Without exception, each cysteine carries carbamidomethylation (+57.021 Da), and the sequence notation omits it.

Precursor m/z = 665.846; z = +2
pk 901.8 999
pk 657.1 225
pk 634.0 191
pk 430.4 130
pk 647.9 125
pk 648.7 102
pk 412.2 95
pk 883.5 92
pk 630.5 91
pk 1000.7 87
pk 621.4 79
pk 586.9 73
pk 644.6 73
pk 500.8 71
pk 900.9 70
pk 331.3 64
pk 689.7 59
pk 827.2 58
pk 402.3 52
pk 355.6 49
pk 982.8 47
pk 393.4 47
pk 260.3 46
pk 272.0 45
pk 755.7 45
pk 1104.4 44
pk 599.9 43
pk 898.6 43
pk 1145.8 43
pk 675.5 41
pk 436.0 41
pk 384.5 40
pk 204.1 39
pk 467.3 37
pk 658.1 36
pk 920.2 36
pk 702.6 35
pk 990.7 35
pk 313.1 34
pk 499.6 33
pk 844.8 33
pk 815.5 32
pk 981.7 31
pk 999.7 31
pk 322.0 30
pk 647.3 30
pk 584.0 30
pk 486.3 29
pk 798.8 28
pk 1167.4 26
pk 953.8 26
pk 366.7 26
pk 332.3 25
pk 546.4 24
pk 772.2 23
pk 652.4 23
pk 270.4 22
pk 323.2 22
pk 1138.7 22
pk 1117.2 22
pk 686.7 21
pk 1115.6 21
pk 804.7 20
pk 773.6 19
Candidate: ASGDVPETIEGKK
P(correct): 0.99
Modifications: none | Share of listed intensity explained: 48% | Bonds covered: 6 of 12 | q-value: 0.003 | Source protein: Chaperone protein ClpC1, chloroplastic (CLPC1, Q9FI56) | Residues: 320-332 | Species: Arabidopsis thaliana | Measured neutral mass: 1329.677 Da | Specificity: one end was not made by the enzyme
Ions assigned:
y6: 675.5
y7: 804.7
y8: 901.8
y9: 1000.7
y12^2: 630.5
b4: 331.3
b5: 430.4
b10: 999.7
y8-H2O: 883.5
y9-H2O: 982.8
b5-H2O: 412.2
b10-H2O: 981.7
a5: 402.3
precursor-H2O^2: 657.1

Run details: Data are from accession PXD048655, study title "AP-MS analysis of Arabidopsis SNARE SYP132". The sample was obtained from Arabidopsis thaliana. Conditions of this sample: material: plasma membrane fraction, GFP-trap co-immunoprecipitate. The digestion used trypsin. Acquisition details: instrument LTQ Orbitrap Elite, fragmentation CID. Fragments were measured at unit resolution, so match them within 0.5 m/z.